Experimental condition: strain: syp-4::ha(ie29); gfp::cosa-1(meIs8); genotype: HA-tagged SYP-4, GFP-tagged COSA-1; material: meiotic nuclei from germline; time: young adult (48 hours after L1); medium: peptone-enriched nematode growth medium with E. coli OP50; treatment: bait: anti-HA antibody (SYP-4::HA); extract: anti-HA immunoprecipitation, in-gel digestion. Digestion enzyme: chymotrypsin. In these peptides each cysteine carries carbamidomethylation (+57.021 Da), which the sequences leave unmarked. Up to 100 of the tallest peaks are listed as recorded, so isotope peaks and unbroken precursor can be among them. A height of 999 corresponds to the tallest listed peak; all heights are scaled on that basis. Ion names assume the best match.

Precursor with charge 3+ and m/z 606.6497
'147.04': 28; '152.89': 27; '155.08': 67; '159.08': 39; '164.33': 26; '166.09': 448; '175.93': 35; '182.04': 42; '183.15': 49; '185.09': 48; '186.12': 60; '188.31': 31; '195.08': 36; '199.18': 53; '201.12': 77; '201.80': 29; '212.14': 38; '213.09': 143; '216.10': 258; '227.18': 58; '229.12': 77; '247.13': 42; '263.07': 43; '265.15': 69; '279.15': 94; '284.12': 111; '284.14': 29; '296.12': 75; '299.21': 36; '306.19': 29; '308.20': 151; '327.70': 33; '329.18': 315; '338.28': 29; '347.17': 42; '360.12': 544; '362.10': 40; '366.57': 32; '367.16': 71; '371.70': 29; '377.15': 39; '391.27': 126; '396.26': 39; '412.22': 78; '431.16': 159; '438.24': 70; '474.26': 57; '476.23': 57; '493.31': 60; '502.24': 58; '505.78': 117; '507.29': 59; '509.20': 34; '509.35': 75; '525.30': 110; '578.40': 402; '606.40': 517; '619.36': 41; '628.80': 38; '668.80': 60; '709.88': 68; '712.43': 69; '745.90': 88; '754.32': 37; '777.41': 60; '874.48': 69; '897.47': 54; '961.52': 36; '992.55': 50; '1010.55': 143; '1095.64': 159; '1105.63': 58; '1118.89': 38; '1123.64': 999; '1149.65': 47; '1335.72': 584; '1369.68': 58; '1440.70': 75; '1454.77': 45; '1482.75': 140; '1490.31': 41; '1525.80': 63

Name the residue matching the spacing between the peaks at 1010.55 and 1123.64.
Gap 113.09: leucine or isoleucine (L/I), residue mass 113.08.

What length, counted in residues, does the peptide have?
Residues: 16.

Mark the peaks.
b10 1123.64, b12 1335.72, int(PDM(ox)) 360.12, y1 166.09, int(PDM(ox)A) 431.16, a10 1095.64, b9 1010.55, b13 1482.75, b9 2+ 505.78, b3 284.12, b5 525.30, b4 412.22, y2 265.15, b2 155.08, b5-H2O 507.29, b10-H2O 1105.63, b8 897.47, b9-H2O 992.55, a13 1454.77

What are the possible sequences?
1. GPEKLKEDLLPDM(ox)AVF: confident